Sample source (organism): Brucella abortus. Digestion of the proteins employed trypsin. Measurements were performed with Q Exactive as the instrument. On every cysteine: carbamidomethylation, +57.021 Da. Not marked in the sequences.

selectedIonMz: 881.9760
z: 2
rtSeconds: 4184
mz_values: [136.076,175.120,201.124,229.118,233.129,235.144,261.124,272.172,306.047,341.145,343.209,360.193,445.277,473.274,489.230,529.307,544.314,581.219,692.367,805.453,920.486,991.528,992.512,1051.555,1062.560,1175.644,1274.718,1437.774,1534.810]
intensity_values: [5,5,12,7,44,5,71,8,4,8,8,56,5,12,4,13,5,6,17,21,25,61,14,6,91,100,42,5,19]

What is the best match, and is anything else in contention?
VEPYVIAADIYSVAPR
Est. probability: 0.99
Runners-up: none close

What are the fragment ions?
136.076 immonium Y; 175.120 y1; 201.124 a2; 229.118 b2; 233.129 internal PY-CO; 261.124 internal PY; 272.172 y2; 343.209 y3; 360.193 internal PYV; 473.274 internal PYVI; 489.230 b4; 529.307 y5; 544.314 internal PYVIA; 692.367 y6; 805.453 y7; 920.486 y8; 991.528 y9; 1062.560 y10; 1175.644 y11; 1274.718 y12; 1437.774 y13; 1534.810 y14

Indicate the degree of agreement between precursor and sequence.
Computed m/z 881.9723, giving +4.1 ppm error.

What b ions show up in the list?
b2 and b4.

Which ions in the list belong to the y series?
y1, y2, y3, y5, y6, y7, y8, y9, y10, y11, y12, y13 and y14.